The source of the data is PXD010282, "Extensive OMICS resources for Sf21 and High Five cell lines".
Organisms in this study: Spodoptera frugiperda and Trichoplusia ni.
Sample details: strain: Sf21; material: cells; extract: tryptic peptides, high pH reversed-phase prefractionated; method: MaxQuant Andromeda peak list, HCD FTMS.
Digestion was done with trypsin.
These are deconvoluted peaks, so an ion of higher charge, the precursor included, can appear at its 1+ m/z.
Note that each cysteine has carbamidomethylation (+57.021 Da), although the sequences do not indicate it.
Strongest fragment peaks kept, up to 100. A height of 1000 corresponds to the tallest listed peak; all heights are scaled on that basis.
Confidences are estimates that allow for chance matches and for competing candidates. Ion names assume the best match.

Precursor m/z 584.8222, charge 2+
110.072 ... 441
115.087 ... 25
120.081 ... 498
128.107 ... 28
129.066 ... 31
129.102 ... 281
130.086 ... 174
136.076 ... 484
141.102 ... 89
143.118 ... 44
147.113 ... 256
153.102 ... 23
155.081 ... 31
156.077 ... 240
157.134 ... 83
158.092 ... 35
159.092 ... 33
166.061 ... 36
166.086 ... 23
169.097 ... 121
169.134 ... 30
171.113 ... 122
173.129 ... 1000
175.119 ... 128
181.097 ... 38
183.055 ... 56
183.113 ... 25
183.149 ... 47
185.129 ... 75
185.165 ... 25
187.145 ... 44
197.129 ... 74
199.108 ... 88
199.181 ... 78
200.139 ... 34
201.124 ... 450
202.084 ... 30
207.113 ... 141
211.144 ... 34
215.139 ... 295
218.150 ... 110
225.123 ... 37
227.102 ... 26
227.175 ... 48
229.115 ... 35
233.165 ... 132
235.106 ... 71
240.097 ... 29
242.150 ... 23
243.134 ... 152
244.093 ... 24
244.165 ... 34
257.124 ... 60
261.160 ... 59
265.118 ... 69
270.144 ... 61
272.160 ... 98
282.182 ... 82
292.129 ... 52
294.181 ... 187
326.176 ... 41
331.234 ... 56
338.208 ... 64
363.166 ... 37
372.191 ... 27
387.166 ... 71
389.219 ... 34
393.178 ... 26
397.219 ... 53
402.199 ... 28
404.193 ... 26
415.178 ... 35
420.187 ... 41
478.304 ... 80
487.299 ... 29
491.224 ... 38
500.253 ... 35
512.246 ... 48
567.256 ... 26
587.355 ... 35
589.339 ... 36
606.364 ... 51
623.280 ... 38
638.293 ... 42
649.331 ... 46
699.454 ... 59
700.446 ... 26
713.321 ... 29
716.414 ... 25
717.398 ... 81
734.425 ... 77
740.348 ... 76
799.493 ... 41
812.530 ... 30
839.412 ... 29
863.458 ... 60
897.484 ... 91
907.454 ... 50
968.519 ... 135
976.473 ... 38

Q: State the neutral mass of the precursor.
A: Take the m/z, subtract 1.00728, multiply what remains by 2, and you get 1167.630 Da.

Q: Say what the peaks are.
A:
* 120.081 = imm F
* 129.102 = y1-H2O
* 130.086 = y1-NH3
* 136.076 = imm Y
* 147.113 = y1
* 157.134 = int. LA-CO
* 173.129 = a2
* 183.113 = b2-H2O
* 185.129 = int. LA
* 200.139 = y2-H2O
* 201.124 = b2
* 207.113 = int. AY-CO
* 218.150 = y2
* 233.165 = int. FL-CO
* 235.106 = int. AY
* 244.165 = a3
* 257.124 = int. QQ
* 261.160 = int. FL
* 272.160 = b3
* 292.129 = int. YQ
* 331.234 = y3
* 363.166 = int. AYQ
* 389.219 = int. QFL
* 404.193 = int. QQF
* 420.187 = int. YQQ
* 478.304 = y4
* 491.224 = int. AYQQ
* 567.256 = int. YQQF
* 589.339 = y5-NH3
* 606.364 = y5
* 717.398 = y6-NH3
* 734.425 = y6
* 897.484 = y7
* 968.519 = y8

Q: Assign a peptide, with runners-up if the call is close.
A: SLAYQQFLAK (99%)

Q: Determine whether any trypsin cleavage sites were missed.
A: There are none.

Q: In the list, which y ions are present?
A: y1, y2, y3, y4, y5, y6, y7 and y8.

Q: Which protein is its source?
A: Spectrin alpha chain isoform X1 (LOC118262349, A0A9R0DVP7, Spodoptera frugiperda), residues 1842 to 1851; it is shared, with other genes numbering 1.